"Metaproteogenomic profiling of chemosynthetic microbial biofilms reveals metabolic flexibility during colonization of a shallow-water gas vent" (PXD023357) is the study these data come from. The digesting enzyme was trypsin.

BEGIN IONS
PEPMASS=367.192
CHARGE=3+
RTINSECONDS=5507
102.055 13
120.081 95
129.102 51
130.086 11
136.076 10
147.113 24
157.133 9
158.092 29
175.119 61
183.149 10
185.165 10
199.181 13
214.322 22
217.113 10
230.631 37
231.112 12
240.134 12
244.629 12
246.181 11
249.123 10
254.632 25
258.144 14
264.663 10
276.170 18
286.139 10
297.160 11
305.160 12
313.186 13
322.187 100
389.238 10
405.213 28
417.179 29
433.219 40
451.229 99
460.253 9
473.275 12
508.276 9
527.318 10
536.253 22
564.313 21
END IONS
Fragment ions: 175.119: y1 | 322.187: y2 | 451.229: y3 | 564.313: y4 | 276.170: b2 | 405.213: b3 | 536.253: b4 | 158.092: y1-NH3 | 305.160: y2-NH3 | 433.219: y3-H2O | 217.113: y3-H2O^2 | 240.134: int KE-H2O | 258.144: int KE | 102.055: imm(E) | 120.081: imm(F)
Assignment: FKEMIEFR 0.98
Modified residues: none
Molecular formula: C51H78N12O13S
Intensity explained: 59%
Order taken from the database: F1-K2